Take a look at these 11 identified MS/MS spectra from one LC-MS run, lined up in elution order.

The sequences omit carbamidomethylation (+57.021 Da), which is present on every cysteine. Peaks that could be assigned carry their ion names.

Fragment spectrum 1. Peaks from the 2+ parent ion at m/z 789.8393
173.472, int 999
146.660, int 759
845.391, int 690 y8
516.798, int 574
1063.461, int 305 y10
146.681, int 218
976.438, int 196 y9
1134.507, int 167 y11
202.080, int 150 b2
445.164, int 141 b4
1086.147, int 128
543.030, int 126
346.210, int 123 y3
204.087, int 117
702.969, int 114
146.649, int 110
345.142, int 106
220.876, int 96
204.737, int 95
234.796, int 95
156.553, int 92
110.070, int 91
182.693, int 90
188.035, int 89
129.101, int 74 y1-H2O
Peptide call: NSDQASMPDDTAAQK
Confidence: 90%
Error: +0.8 ppm | Stretches of unproven order: N1-S2, D3-Q4, P8-A12, A13-K15

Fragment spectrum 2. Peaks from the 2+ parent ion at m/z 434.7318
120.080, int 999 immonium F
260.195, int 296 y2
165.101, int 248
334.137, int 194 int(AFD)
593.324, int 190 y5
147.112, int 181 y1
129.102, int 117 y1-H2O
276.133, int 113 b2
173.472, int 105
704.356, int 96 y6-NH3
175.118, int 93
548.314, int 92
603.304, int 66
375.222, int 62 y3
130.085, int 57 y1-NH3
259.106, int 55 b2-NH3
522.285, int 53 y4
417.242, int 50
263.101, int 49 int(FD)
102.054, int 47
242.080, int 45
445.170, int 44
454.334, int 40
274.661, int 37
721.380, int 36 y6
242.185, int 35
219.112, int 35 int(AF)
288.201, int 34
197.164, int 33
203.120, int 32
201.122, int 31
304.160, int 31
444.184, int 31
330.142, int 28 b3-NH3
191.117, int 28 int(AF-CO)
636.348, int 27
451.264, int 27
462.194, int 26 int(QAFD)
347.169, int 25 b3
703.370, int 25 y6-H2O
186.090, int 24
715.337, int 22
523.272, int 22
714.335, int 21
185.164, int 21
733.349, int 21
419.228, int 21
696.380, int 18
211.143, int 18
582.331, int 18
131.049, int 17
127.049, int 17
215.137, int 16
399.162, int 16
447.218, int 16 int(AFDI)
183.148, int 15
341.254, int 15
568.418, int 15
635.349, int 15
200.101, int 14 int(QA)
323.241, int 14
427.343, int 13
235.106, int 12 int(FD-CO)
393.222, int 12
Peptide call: FQAFDIK
Confidence: 99%
Error: -0.0 ppm | Stretches of unproven order: none
Likely interfering peptide: KLVILEGELER (3+), giving 175.118: y1 | 242.185: b2 | 304.160: y2 | 341.254: b3 | 417.242: y3 | 454.334: b4 | 603.304: y5

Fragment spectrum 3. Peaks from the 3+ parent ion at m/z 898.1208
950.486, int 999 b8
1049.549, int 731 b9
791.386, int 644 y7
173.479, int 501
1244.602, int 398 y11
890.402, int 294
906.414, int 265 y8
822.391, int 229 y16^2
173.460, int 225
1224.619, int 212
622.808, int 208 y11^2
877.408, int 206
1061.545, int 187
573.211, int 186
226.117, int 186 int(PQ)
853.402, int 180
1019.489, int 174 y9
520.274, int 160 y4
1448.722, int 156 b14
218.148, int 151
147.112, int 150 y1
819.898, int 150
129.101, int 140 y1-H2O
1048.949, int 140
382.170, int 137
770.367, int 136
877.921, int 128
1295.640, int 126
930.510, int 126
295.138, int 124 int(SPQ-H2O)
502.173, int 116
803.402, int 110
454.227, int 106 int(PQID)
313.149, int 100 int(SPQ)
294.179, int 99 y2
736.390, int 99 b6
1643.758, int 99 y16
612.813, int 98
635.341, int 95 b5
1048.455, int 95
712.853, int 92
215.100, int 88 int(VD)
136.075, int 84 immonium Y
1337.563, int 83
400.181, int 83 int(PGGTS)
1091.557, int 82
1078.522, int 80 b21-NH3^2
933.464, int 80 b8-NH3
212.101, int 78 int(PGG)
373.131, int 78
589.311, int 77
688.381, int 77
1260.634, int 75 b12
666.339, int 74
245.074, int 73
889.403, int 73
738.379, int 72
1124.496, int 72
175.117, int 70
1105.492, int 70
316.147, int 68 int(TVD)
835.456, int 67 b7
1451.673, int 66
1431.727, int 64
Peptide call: RITTYTVDVPGGTSPQIDPSSPEFK
Confidence: 99%
Error: +0.5 ppm | Stretches of unproven order: R1-Y5, P10-G12, T13-S14, P15-Q16, P19-S21, P22-E23

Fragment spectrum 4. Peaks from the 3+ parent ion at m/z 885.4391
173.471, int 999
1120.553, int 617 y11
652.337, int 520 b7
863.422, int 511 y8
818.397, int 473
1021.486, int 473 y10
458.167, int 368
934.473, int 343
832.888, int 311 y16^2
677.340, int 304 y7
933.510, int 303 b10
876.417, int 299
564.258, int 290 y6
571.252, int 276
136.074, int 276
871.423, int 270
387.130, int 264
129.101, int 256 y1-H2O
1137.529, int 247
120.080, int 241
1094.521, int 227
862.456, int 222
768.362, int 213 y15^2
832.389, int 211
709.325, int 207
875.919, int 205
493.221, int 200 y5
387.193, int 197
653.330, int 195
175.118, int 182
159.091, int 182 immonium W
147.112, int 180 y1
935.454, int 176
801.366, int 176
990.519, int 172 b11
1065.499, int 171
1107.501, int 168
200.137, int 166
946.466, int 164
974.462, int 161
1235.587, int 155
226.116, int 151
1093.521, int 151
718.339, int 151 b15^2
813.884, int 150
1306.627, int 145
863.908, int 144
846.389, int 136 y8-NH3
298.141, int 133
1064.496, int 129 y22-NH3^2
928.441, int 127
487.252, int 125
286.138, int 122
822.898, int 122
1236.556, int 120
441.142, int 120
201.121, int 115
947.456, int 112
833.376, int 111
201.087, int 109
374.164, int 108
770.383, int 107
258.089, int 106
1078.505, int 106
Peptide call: VVSHSAAPLAGENDSVVSAWLAGDSSK
Confidence: 99%
Error: -1.1 ppm | Stretches of unproven order: V1-A7, P8-A10, N13-S15, S18-A19, G23-S26

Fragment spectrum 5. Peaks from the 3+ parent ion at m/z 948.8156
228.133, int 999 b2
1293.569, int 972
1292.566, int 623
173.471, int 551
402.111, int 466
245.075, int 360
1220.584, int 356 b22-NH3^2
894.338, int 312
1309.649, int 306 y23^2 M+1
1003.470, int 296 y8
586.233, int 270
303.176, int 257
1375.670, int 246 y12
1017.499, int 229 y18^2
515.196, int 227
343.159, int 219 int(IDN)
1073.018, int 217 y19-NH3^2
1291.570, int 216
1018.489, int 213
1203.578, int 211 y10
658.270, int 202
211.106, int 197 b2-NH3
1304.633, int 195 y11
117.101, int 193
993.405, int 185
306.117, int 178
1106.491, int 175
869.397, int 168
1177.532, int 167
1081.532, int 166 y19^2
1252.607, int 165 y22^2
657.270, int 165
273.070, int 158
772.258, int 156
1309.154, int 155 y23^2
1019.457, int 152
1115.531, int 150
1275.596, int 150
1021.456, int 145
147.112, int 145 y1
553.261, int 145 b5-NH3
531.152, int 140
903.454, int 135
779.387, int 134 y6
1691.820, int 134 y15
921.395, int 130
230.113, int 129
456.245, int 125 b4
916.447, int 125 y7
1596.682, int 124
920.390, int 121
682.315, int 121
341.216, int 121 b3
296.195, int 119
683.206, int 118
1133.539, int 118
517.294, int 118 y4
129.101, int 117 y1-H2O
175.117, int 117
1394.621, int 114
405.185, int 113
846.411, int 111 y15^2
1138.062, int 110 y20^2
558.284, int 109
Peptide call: VQIDNLQTQLSTQATTVSHFDELQK
Confidence: 99%
Error: -1.8 ppm | Stretches of unproven order: V1-Q2, T8-L10, S11-Q13, T16-V17, F20-D21, E22-Q24

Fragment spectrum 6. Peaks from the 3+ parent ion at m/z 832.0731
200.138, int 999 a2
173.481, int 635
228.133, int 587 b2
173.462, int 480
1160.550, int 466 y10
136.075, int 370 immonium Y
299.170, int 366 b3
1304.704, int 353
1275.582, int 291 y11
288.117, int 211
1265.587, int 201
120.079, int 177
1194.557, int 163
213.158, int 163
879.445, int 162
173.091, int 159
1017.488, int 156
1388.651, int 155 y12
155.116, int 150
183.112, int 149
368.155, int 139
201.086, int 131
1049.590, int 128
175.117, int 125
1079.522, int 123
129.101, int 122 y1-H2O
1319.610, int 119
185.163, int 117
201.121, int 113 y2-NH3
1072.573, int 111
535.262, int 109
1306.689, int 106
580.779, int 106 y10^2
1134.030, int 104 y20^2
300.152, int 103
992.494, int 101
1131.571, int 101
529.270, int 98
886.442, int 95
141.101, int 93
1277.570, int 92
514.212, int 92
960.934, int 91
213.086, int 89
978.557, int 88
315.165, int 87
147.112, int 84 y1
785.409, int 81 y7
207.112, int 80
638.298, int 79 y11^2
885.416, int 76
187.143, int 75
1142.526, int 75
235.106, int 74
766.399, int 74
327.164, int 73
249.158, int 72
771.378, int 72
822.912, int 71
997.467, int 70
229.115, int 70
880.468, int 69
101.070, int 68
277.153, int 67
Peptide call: NIAYLDDSTLIDPYDHISETAK
Confidence: 90%
Error: +2.5 ppm | Stretches of unproven order: N1-I2, Y4-L10, P13-D15, H16-A21
Likely interfering peptide: TADAPSAAVLTVYLDR (2+), giving 173.091: b2 | 175.117: y1 | 288.117: b3 | 766.399: y6 | 978.557: y8 | 1049.590: y9 | 1304.704: y12

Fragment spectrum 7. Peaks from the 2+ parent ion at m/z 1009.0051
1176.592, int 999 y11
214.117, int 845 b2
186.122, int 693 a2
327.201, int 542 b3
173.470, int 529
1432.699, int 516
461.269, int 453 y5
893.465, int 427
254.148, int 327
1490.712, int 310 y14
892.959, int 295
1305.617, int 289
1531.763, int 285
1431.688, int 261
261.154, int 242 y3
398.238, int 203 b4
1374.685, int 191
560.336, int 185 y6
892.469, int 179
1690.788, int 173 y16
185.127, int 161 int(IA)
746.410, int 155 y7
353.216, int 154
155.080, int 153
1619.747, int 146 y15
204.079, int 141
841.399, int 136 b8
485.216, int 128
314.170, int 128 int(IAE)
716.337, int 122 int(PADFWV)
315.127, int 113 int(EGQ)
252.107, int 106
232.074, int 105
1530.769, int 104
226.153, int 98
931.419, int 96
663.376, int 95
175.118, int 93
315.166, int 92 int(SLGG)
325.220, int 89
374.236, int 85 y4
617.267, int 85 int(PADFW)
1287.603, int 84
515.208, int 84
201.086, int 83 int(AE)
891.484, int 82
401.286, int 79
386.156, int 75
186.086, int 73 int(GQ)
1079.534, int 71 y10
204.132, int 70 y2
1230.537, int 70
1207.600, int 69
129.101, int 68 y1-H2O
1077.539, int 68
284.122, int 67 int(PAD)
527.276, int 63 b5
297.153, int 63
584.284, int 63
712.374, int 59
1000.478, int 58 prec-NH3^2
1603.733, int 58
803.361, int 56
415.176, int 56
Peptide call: NVIAEGQEPADFWVSLGGK
Confidence: 99%
Error: +0.2 ppm | Stretches of unproven order: N1-V2, G6-E8, A10-F12, G18-K19
Likely interfering peptide: CAPGVVGPAEADIDFDIIR (2+), giving 175.118: y1 | 232.074: b2 | 401.286: y3 | 485.216: b5 | 584.284: b6 | 663.376: y5 | 891.484: y7 | 1374.685: y12 | 1530.769: y14

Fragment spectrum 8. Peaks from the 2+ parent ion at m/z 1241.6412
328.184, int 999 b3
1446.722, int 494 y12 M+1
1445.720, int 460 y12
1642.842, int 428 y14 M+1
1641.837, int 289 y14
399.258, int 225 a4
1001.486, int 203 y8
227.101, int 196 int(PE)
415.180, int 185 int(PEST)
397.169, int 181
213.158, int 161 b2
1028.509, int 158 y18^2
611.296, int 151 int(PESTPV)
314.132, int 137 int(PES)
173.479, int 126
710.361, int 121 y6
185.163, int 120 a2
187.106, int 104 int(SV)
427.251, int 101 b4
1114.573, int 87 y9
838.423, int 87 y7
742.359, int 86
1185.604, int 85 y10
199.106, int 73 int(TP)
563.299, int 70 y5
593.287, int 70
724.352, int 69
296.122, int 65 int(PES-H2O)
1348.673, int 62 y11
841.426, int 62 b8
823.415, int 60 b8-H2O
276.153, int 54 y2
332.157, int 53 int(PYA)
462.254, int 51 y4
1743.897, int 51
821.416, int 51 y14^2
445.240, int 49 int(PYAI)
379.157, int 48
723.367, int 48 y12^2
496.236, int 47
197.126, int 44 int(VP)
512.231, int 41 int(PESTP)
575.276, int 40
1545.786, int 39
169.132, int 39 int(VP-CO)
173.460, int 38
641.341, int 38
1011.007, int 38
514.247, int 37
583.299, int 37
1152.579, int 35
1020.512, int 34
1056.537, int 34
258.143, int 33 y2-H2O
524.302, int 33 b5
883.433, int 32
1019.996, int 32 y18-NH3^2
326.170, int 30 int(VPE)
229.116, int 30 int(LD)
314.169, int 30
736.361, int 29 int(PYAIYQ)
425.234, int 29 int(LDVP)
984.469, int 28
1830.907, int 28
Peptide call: VLDVPESTPVPYAIYQFTSVEK
Confidence: 99%
Error: -0.0 ppm | Stretches of unproven order: V1-L2, E6-T8, P9-V10, S19-V20, E21-K22

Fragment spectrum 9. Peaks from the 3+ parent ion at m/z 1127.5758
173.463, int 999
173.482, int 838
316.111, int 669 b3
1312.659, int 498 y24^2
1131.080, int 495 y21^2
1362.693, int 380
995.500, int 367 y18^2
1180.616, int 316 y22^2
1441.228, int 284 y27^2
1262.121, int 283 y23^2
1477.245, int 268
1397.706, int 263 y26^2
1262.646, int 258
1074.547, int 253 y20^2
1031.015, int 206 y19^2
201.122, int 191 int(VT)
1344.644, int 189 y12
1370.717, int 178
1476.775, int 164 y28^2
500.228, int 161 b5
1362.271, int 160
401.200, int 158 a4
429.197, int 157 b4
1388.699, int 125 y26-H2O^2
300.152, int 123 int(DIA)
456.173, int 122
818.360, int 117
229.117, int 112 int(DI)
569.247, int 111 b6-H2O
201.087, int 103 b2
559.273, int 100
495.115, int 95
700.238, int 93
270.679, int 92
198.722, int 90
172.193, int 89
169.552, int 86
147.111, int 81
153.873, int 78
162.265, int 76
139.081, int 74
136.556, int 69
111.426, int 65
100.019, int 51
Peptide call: AEDIASAVTYVLSAPAHVQIGDVQMRPVEQVS
Confidence: 90%
Error: -0.8 ppm | Stretches of unproven order: A1-E2, A7-V8, P15-I20, G21-S32

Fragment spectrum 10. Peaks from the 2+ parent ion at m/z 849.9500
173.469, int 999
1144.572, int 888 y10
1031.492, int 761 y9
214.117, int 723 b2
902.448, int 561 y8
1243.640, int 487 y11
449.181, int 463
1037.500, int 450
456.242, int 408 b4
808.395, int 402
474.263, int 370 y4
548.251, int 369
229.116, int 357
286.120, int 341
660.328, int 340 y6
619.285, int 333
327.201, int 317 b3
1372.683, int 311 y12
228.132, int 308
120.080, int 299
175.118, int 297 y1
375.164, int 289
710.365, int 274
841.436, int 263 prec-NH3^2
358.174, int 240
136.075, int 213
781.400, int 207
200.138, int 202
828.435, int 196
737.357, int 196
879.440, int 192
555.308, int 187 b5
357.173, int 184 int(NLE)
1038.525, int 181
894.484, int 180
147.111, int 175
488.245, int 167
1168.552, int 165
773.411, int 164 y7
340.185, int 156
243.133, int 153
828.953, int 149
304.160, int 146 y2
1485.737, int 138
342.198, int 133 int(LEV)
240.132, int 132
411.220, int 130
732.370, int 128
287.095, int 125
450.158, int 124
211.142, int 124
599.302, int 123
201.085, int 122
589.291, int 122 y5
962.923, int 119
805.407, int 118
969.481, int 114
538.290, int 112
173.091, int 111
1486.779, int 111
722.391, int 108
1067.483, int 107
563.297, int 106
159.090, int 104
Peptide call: VNLEVLEELADGLER
Confidence: 99%
Error: +1.1 ppm | Stretches of unproven order: V1-N2, G12-L13

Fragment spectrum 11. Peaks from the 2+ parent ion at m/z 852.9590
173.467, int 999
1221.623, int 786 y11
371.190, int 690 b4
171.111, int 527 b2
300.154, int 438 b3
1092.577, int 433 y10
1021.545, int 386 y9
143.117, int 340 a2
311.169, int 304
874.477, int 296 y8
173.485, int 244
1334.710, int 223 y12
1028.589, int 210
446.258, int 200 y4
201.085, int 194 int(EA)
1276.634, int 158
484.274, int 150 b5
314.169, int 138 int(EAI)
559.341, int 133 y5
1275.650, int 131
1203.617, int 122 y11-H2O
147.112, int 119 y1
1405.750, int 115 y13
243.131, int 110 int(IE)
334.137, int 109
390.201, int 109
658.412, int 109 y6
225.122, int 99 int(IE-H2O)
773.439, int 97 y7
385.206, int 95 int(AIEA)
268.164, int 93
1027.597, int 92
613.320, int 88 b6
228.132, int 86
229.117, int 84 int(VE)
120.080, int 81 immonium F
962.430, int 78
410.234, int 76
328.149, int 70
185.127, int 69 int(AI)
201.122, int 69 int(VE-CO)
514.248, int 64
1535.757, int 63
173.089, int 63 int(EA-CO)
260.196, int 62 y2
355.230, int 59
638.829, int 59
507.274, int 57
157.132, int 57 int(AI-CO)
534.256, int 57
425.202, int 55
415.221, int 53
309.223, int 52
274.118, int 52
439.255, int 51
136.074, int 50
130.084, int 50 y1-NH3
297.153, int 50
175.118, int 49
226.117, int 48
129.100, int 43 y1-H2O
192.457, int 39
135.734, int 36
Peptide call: AVEAIEAFTDVIDAIK
Confidence: 99%
Error: +3.1 ppm | Stretches of unproven order: A1-V2, D13-A14

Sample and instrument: Sample from Labeo rohita. Sample details: material: intestine tissue; treatment: vehicle (PBS injection); time: 48 hours post infection. For digestion, trypsin was used. Instrument: Orbitrap Fusion, HCD.